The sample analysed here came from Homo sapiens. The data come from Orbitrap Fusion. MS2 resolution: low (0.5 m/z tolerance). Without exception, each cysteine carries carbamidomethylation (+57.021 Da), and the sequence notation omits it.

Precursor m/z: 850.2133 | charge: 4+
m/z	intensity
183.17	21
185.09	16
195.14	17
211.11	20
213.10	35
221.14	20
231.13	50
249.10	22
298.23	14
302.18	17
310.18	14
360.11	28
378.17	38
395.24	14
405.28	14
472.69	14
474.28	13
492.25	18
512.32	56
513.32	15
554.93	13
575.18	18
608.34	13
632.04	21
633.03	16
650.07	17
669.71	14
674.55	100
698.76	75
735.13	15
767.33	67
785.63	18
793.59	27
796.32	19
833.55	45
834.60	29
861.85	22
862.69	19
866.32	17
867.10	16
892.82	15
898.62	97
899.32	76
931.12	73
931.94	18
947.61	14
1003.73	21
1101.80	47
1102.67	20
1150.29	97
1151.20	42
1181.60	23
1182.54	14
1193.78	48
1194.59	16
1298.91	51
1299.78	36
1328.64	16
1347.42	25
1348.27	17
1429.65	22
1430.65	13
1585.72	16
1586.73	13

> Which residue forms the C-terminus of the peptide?
Lysine, K.

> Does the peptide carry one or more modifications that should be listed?
Yes. Modification(s): a heavy SILAC label on K27 and a heavy SILAC label on K31.

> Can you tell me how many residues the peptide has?
The peptide has 31 residues.

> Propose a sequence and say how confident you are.
- FTFPDPPPLSPPVLGLHGVTFGYQGQK(+8)PLFK(+8) (very strong)

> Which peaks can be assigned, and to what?
a2 at 221.14, b2-H2O at 231.13, b2 at 249.10, y2 at 302.18, b3-H2O at 378.17, y4 at 512.32, y4 M+1 at 513.32, y15+++ at 575.18, b5 at 608.34, y17+++ at 632.04, y18+++ at 669.71, y21+++ at 767.33, y14++ at 793.59, y22+++ at 796.32, y7 at 833.55, y7 M+1 at 834.60, y15++ at 861.85, y24+++ at 866.32, y25+++ at 898.62, b8 at 899.32, y26+++ at 931.12, y18++ at 1003.73, y20++ at 1101.80, y21++ at 1150.29, y10 at 1181.60, y10 M+1 at 1182.54, y22++ at 1193.78, y24++ at 1298.91, y11 at 1328.64, y25++ at 1347.42, y12 at 1429.65, y12 M+1 at 1430.65, y14 at 1585.72, y14 M+1 at 1586.73

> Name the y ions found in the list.
y2, y4, y7, y10, y11, y12, y14, y15, y17, y18, y20, y21, y22, y24, y25 and y26.

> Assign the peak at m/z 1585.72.
The identity of the m/z 1585.72 peak is y14: the last 14 residues (GVTFGYQGQKPLFK), charge 1+.

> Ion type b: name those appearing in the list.
b2, b5 and b8.

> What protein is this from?
ATP-binding cassette sub-family F member 1 (ABCF1, Q8NE71), residues 612 to 642.